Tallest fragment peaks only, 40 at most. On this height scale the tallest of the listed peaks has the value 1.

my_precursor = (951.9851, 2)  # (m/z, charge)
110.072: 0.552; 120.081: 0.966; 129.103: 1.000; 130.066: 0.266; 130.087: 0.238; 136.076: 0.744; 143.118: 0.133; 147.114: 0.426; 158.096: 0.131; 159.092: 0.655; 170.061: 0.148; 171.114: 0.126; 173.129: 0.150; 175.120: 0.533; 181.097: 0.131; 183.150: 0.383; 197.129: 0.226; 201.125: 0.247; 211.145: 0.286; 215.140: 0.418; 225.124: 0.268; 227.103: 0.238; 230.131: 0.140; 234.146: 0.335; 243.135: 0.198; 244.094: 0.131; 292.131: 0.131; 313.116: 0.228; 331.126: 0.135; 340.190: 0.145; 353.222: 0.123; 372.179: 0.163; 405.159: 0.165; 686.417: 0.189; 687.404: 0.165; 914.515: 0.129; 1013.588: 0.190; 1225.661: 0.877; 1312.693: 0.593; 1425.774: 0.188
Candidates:
  ENSFLSPDVNLQELAAR, 99%
PTMs: none
Monoisotopic mass: 1901.9483 Da
Precursor error: +3.9 ppm
Explained intensity: 33%
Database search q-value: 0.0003
Precursor neutral mass: 1901.956 Da
Fragment ions:
imm(F)	120.081
y1-NH3	158.096
y1	175.120
b2	244.094
b3-H2O	313.116
b3	331.126
y8	914.515
y9	1013.588
y11	1225.661
y12	1312.693
y13	1425.774

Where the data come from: Protein cleavage by trypsin. Frag. method: HCD.